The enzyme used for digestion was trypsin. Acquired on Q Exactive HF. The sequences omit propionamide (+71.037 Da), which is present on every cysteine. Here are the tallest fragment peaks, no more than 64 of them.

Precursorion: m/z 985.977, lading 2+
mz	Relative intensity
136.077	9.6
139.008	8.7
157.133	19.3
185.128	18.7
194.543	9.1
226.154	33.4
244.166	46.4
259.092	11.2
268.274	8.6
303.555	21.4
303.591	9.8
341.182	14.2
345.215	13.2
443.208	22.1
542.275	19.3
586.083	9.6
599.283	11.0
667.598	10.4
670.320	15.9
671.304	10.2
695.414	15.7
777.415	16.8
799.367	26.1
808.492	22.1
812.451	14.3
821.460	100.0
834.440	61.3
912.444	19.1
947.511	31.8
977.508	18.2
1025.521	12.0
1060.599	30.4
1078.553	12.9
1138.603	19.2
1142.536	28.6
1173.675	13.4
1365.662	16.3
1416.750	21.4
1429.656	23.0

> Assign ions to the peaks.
[(599.283, "y_5"), (670.320, "y_6"), (799.367, "y_7"), (912.444, "y_8"), (1142.536, "y_10"), (1429.656, "y_12"), (185.128, "b_2"), (443.208, "b_4"), (542.275, "b_5"), (1365.662, "y_12-CH4SO"), (157.133, "a_2")]

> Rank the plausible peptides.
ALEEVCIETIEAGFM[Oxidation]TK (0.99)

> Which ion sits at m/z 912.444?
m/z 912.444 is assigned as y_8, that is, the last 8 residues (IEAGFMTK), charge 1+.

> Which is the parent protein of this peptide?
Isocitrate dehydrogenase [NADP] cytoplasmic (IDH1, Q9XSG3), residues 358 to 374.

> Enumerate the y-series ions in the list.
y5, y6, y7, y8, y10 and y12.